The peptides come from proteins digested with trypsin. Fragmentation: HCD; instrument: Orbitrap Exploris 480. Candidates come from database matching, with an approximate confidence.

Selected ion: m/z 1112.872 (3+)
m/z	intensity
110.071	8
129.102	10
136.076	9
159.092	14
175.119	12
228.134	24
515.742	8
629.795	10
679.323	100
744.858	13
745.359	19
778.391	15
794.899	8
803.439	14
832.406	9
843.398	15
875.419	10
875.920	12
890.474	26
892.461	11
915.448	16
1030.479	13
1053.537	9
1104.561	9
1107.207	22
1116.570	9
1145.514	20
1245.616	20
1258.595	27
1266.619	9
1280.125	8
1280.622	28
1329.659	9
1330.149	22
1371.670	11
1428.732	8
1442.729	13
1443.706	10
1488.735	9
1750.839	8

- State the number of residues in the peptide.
  It has 29 residues.

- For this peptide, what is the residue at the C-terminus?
  Arginine [R].

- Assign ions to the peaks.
  175.119 is y1+ +R; 679.323 is y5+; 778.391 is y6+ +V; 915.448 is y7+ +H; 1030.479 is y8+ +D; 515.742 is y8++; 1145.514 is y9+ +D; 1258.595 is y10+ +L; 629.795 is y10++; 1371.670 is y11+ +I; 1442.729 is y12+ +A; 875.419 is y15++ +SGY; 803.439 is b7+; 890.474 is b8+ +S; 1116.570 is b10+ +PE; 1245.616 is b11+ +E; 1488.735 is b13+ +WG; 744.858 is b13++; 1280.125 is b23++; 1329.659 is b24++ +V; 1107.207 is prec-NH3+++; 110.071 is H immonium; 136.076 is Y immonium; 159.092 is W immonium; 745.359 is b13++ isotope; 875.920 is y15++ isotope; 1330.149 is b24++ isotope

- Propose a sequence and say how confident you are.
  - AIRELGYSPEEWGVSGYAILDDHVPFMER [99%]

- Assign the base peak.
  Peak at m/z 679.323, assigned y5+: the last 5 residues (PFMER), charge 1+.